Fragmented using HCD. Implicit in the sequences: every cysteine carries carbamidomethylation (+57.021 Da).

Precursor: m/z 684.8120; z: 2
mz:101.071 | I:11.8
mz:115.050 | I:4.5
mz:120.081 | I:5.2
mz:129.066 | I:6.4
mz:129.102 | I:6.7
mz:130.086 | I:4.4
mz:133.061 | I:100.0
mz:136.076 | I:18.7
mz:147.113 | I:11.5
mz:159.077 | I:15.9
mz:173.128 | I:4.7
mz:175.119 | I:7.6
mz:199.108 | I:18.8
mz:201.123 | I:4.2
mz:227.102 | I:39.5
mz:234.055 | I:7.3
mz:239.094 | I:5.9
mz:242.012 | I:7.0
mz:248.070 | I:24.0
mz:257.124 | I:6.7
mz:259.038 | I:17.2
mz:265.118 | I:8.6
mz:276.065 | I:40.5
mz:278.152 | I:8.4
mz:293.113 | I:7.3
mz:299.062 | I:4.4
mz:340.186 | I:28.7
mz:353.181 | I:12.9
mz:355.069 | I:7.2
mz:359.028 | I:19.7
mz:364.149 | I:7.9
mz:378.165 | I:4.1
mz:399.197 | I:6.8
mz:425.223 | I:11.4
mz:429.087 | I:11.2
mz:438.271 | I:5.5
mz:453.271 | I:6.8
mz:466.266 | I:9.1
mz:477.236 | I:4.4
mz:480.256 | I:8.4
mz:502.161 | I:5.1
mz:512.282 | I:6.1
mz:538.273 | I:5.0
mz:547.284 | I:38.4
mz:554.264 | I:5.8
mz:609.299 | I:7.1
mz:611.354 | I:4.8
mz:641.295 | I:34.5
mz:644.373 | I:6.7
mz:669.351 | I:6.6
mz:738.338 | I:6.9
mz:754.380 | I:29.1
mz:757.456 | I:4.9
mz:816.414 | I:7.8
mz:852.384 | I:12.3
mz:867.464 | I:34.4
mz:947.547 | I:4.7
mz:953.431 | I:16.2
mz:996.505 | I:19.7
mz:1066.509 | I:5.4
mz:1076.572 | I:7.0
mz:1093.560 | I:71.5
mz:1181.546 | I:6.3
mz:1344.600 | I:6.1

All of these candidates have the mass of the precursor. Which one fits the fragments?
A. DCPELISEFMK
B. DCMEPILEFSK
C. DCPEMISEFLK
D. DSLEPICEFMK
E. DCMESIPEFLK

The answer is A.

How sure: 99%
Marked peaks: imm(F) (120.081), y1-H2O (129.102), y1-NH3 (130.086), y1 (147.113), a2 (248.070), b2 (276.065), y2 (278.152), internal PEL (340.186), internal SEF (364.149), y3 (425.223), internal PELI (453.271), internal ISEF (477.236), b4 (502.161), y9-H2O(2+) (538.273), y9(2+) (547.284), y4 (554.264), y5 (641.295), y6 (754.380), y7 (867.464), y8 (996.505), y9 (1093.560)